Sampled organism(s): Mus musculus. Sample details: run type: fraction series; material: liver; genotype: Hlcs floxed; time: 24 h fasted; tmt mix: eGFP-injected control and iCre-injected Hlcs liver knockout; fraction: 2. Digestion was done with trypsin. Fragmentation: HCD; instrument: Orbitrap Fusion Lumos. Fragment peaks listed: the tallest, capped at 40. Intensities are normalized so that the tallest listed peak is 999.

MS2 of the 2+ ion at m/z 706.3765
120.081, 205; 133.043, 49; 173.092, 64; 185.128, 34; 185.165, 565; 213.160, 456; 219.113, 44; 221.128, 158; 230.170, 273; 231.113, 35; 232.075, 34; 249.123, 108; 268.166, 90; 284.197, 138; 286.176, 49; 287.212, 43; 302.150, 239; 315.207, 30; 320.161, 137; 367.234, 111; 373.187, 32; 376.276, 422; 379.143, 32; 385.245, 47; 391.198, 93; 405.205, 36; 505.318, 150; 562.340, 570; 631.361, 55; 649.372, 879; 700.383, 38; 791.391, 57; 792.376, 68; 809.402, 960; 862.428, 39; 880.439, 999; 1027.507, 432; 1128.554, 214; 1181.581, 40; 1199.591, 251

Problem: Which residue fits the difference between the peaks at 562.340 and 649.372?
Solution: The separation is 87.032, consistent with serine (S) at residue mass 87.032.

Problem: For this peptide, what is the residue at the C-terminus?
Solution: The residue is lysine (K).

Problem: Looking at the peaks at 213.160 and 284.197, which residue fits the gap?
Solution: Observed difference: 71.037. Matching residue: alanine (A). Residue mass: 71.037.

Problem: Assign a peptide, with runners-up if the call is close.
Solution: VIATFAC[Carbamidomethyl]SGEK[TMT6plex]
Match confidence: 99%

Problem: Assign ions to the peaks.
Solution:
  120.08 imm(F)
  133.04 imm(C(cam))
  173.09 internal AT
  185.13 internal IA
  185.17 a2
  213.16 b2
  219.11 internal FA
  221.13 internal TF-CO
  230.17 whole tag
  231.11 internal TF-H2O
  232.08 internal AC[Carbamidomethyl]
  249.12 internal TF
  268.17 internal IAT-H2O
  284.20 b3
  286.18 internal IAT
  302.15 internal ATF-H2O
  320.16 internal ATF
  367.23 b4-H2O
  376.28 y1
  379.14 internal FAC[Carbamidomethyl]
  385.25 b4
  391.20 internal ATFA
  405.21 y5++
  505.32 y2
  562.34 y3
  631.36 y4-H2O
  649.37 y4
  791.39 y5-H2O
  792.38 y5-NH3
  809.40 y5
  862.43 y6-H2O
  880.44 y6
  1027.51 y7
  1128.55 y8
  1181.58 y9-H2O
  1199.59 y9

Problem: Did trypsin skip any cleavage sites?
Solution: No site was missed.

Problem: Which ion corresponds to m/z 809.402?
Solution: The peak at m/z 809.402 comes from y5, that is, the last 5 residues (CSGEK), charge 1+.

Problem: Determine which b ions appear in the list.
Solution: b2, b3 and b4.

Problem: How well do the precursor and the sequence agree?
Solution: Computed m/z 706.3763, giving +0.3 ppm error.